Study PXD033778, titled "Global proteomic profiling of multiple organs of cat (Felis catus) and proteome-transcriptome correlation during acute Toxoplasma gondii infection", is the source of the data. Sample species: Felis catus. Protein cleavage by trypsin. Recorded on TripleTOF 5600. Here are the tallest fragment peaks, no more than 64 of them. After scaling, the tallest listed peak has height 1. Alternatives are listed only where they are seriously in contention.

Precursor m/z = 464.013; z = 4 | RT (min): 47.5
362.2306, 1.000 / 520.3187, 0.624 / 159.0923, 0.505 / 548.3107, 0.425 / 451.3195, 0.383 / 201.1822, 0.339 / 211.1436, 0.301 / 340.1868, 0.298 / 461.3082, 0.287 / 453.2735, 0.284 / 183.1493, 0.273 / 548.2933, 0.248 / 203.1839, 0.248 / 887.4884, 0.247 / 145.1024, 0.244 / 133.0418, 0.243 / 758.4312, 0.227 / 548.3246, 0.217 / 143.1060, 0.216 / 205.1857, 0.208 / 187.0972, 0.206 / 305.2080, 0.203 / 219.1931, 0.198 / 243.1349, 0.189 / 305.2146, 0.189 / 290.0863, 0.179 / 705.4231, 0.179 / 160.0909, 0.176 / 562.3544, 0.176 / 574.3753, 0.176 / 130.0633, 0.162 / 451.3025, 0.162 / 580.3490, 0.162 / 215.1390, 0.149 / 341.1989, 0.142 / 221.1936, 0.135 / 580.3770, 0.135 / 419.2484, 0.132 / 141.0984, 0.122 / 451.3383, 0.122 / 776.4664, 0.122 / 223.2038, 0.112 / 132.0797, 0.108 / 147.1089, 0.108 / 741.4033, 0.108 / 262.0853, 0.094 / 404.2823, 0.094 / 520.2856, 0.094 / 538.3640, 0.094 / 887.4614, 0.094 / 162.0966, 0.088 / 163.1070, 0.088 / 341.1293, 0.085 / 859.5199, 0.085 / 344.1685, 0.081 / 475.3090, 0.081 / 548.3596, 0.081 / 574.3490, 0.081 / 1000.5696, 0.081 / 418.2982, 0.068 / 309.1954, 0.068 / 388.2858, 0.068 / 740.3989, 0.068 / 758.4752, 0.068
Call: [+304.2054]-GWPLELLC[+57.0215]EK[+304.2054] (likely, 75%) / [+304.2054]-GWPLELIC[+57.0215]EK[+304.2054] (unlikely, 25%)
Leucine and isoleucine cannot be told apart here.
Measured neutral mass: 1852.023 Da
Peak labels, taking the likeliest candidate: 133.04 [immonium C(cam)], 159.09 [immonium W], 340.19 [PLE internal], 362.23 [b(1)], 451.32 [y(1)], 520.32 [a(2)], 548.31 [b(2)], 562.35 [y(2)-H2O], 740.40 [y(3)], 887.49 [b(5)], 1000.57 [b(6)]